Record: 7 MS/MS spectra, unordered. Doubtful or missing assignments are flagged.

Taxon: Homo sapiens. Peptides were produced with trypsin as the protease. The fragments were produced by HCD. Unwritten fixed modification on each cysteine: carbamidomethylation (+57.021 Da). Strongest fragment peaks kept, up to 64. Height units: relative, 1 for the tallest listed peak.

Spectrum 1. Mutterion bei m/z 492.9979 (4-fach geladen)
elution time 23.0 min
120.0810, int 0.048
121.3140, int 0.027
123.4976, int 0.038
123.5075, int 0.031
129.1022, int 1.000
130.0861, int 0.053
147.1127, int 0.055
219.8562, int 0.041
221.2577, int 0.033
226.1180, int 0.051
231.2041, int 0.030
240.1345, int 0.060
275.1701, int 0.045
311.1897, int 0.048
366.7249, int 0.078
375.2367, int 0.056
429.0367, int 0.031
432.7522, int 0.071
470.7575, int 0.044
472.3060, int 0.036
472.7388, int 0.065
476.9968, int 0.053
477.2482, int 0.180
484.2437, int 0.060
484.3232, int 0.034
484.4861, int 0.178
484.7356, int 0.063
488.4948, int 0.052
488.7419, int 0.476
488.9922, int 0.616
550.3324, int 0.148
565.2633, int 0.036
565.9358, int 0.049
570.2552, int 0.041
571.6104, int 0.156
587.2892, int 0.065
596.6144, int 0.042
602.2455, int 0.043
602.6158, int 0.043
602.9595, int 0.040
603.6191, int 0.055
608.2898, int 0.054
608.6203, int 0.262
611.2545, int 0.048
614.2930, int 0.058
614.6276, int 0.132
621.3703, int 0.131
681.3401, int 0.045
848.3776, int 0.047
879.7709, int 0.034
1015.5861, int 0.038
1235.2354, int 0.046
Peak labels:
| m/z | ion |
|---|---|
| 147.11 | y1 |
| 275.17 | y2 |
| 550.33 | y4 |
| 621.37 | y5 |
| 311.19 | y5++ |
| 375.24 | y6++ |
| 432.75 | y7++ |
| 571.61 | y14+++ |
| 614.29 | y15+++ |
| 608.29 | b15+++ |
| 129.10 | y1-H2O |
| 130.09 | y1-NH3 |
| 366.72 | y6-NH3++ |
| 240.13 | b2-NH3 |
| 120.08 | b2-H2O++ |
| 602.25 | b10-NH3++ |
| 477.00 | p-CH4SO++++ |
| 488.49 | p-H2O++++ |
| 488.74 | p-NH3++++ |
| 488.99 | p-NH3++++ isotope |
Candidate: KQAKEM(ox)DEEDKAFKQK (firm, 99%)
Formula: C83H137N23O30S | Observed mass: 1967.962 Da

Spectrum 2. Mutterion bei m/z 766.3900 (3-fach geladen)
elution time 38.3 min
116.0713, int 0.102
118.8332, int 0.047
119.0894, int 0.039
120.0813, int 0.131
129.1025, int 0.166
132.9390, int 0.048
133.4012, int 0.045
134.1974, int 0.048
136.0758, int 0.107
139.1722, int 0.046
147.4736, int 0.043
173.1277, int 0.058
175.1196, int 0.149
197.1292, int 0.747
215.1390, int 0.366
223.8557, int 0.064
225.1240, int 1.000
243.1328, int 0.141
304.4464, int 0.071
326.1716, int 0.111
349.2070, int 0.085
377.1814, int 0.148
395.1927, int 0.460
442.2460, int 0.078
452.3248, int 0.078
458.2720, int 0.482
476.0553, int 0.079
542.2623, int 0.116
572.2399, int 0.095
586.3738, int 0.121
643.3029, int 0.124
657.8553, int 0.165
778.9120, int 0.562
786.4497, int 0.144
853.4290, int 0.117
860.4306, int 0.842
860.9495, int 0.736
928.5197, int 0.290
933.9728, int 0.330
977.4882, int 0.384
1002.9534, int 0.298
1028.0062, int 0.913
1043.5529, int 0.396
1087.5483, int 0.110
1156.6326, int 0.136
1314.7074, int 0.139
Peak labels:
| m/z | ion |
|---|---|
| 175.12 | y1 |
| 458.27 | y4 |
| 586.37 | y5 |
| 786.45 | y7 |
| 928.52 | y9 |
| 1043.55 | y10 |
| 1156.63 | y11 |
| 1314.71 | y13 |
| 657.86 | y13++ |
| 778.91 | y15++ |
| 860.43 | y16++ |
| 933.97 | y17++ |
| 977.49 | y18++ |
| 1028.01 | y19++ |
| 243.13 | b2 |
| 349.21 | y6-H2O++ |
| 225.12 | b2-H2O |
| 326.17 | b3-H2O |
| 116.07 | a1 |
| 215.14 | a2 |
| 120.08 | imm F |
| 136.08 | imm Y |
Candidate: (ac)-TVTSFYNQSAIDAAAEKPSVR (good, 90%)
Formula: C100H157N27O35 | Observed mass: 2296.148 Da

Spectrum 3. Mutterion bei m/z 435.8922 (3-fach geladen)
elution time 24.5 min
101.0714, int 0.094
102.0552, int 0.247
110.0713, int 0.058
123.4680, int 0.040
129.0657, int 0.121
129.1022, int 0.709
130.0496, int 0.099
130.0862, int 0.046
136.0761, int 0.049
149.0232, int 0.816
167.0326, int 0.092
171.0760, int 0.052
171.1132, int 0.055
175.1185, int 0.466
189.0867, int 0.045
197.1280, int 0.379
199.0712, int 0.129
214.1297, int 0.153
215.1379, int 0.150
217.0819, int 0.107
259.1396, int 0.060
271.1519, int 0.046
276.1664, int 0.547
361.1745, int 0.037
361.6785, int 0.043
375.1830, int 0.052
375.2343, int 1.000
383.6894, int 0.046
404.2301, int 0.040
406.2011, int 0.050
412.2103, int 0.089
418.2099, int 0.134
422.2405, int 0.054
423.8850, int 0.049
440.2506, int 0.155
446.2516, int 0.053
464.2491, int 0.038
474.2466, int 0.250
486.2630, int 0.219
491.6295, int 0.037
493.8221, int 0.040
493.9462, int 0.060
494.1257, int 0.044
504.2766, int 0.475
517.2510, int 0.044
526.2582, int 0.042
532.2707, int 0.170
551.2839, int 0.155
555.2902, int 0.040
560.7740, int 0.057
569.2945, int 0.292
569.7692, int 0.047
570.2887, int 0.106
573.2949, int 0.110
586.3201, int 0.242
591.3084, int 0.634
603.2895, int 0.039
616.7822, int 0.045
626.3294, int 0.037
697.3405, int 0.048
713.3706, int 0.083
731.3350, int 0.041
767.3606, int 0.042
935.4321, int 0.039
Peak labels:
| m/z | ion |
|---|---|
| 175.12 | y1 |
| 276.17 | y2 |
| 375.23 | y3 |
| 504.28 | y4 |
| 591.31 | y5 |
| 935.43 | y8 |
| 532.27 | y9++ |
| 259.14 | y2-NH3 |
| 486.26 | y4-H2O |
| 573.29 | y5-H2O |
| 440.25 | b4-H2O |
| 569.29 | b5-H2O |
| 102.06 | a1 |
| 215.14 | a2 |
| 189.09 | internal-SQ(deam)-CO |
| 199.07 | internal-SQ(deam)-H2O |
| 217.08 | internal-SQ(deam) |
| 101.07 | imm Q |
Candidate: EIKSQ(deam)QSEVTR (fair, 65%); or EIKSQQ(deam)SEVTR (speculative, 35%)
Same sequence; the site is what is uncertain.
Observed mass: 1304.655 Da

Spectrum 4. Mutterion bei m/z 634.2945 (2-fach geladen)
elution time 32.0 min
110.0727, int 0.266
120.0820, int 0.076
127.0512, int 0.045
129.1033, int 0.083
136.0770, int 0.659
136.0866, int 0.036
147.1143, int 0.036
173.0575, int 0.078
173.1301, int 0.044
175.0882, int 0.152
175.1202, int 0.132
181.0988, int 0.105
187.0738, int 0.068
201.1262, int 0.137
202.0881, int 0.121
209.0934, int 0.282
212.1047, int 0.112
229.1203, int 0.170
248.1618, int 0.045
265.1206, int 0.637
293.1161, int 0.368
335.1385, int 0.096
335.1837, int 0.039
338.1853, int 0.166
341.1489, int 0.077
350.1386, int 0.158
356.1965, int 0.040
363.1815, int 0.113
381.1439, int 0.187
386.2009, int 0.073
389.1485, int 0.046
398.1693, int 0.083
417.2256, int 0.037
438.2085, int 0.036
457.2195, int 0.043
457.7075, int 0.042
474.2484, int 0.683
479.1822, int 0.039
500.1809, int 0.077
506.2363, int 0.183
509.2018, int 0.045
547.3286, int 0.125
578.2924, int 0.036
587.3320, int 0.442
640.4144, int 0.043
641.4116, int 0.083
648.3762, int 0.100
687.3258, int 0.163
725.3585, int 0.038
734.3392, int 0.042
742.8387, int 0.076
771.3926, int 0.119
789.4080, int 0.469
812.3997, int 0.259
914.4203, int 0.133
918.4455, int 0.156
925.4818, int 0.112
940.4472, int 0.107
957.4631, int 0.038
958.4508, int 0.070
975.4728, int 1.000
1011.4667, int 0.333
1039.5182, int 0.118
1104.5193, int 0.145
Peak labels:
| m/z | ion |
|---|---|
| 175.12 | y1 |
| 789.41 | y6 |
| 918.45 | y7 |
| 975.47 | y8 |
| 1104.52 | y9 |
| 293.12 | b2 |
| 350.14 | b3 |
| 479.18 | b4 |
| 957.46 | y8-H2O |
| 958.45 | y8-NH3 |
| 265.12 | a2 |
| 136.08 | imm Y |
Candidate: YEGEWAN(deam)NKR (fair, 70%); or YEGEWANN(deam)KR (speculative, 25%)
Same sequence; the site is what is uncertain.
Observed mass: 1266.574 Da

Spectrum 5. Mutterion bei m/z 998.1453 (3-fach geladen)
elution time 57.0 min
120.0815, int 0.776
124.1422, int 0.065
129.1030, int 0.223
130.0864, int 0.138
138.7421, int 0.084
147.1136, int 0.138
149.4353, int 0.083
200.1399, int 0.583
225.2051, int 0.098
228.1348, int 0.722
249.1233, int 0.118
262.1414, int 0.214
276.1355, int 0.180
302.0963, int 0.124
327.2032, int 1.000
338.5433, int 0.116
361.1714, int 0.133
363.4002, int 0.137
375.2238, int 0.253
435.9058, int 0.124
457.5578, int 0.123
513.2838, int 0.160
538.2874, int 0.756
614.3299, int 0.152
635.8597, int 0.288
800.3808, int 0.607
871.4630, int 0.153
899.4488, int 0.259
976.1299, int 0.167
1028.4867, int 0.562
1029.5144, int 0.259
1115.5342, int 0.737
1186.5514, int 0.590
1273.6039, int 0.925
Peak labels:
| m/z | ion |
|---|---|
| 147.11 | y1 |
| 262.14 | y2 |
| 375.22 | y3 |
| 538.29 | y4 |
| 800.38 | y6 |
| 899.45 | y7 |
| 1028.49 | y8 |
| 1115.53 | y9 |
| 1186.55 | y10 |
| 1273.60 | y11 |
| 228.13 | b2 |
| 327.20 | b3 |
| 513.28 | b4 |
| 614.33 | b5 |
| 871.46 | b8 |
| 129.10 | y1-H2O |
| 130.09 | y1-NH3 |
| 200.14 | a2 |
| 276.14 | internal-FQ |
| 302.10 | internal-DGE |
| 120.08 | imm F |
Candidate: NLVWTSGISALDGEFQSASEVDFYIDK picked at isotope +1 (fair, 65%); or NLVWTSGISALDGEFQ(deam)SASEVDFYIDK (speculative, 20%)
The extra dalton could be deamidation or an isotope peak.
Observed mass: 2991.414 Da (M+1 peak)

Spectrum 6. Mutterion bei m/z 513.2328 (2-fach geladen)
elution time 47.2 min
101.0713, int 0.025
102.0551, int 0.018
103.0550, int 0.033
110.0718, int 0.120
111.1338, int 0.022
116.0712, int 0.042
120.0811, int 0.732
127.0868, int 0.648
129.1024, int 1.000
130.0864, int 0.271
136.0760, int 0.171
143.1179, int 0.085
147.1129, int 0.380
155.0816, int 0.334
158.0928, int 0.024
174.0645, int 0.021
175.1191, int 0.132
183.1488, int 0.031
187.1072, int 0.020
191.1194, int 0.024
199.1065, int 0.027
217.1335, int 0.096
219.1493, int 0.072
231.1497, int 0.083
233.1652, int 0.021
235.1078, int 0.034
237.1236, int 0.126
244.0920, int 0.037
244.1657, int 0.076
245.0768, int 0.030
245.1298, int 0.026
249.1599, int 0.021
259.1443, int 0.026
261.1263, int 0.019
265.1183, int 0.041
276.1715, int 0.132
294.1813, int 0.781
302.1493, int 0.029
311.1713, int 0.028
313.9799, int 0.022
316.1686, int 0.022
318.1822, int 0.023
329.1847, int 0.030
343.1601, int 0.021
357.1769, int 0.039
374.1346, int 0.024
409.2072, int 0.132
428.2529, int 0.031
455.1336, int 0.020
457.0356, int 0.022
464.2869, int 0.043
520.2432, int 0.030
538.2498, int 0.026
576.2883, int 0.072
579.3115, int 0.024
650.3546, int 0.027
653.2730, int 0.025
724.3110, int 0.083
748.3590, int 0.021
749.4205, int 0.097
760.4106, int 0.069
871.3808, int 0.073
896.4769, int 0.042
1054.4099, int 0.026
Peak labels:
| m/z | ion |
|---|---|
| 147.11 | y1 |
| 294.18 | y2 |
| 409.21 | y3 |
| 538.25 | y4 |
| 653.27 | y5 |
| 724.31 | y6 |
| 871.38 | y7 |
| 155.08 | b2 |
| 302.15 | b3 |
| 129.10 | y1-H2O |
| 130.09 | y1-NH3 |
| 276.17 | y2-H2O |
| 520.24 | y4-H2O |
| 127.09 | a2 |
| 217.13 | internal-PF-CO |
| 245.08 | internal-DE |
| 245.13 | internal-PF |
| 102.06 | imm E |
| 120.08 | imm F |
Candidate: GPFADEN(deam)FK (firm, 99%)
Formula: C47H64N10O16 | Observed mass: 1024.451 Da

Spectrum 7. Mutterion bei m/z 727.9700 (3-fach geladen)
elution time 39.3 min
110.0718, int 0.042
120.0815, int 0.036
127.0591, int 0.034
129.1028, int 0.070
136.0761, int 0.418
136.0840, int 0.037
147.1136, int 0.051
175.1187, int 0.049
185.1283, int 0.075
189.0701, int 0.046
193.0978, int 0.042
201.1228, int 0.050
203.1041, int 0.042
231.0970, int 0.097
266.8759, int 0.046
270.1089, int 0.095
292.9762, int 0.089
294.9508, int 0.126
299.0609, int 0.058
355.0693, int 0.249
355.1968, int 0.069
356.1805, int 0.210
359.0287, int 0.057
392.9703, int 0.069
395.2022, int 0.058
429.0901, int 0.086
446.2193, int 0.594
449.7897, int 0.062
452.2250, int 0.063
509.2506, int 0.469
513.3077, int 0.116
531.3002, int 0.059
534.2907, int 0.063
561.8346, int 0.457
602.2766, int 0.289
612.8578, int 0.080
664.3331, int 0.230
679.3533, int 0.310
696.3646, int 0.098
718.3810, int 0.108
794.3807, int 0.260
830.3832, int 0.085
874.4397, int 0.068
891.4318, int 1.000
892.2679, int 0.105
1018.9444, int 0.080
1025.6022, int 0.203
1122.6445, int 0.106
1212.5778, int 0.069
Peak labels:
| m/z | ion |
|---|---|
| 175.12 | y1 |
| 395.20 | y3 |
| 452.23 | y4 |
| 509.25 | y5 |
| 679.35 | y7 |
| 794.38 | y8 |
| 891.43 | y9 |
| 446.22 | y9++ |
| 1212.58 | y12 |
| 189.07 | b2 |
| 270.11 | internal-PDG |
| 136.08 | imm Y |
Candidate: MGMGN(deam)NYSGGYGTPDGLGGYGR (tentative, 45%); or MGMGNN(deam)YSGGYGTPDGLGGYGR (tentative, 40%)
Same sequence; the site is what is uncertain.
Observed mass: 2180.888 Da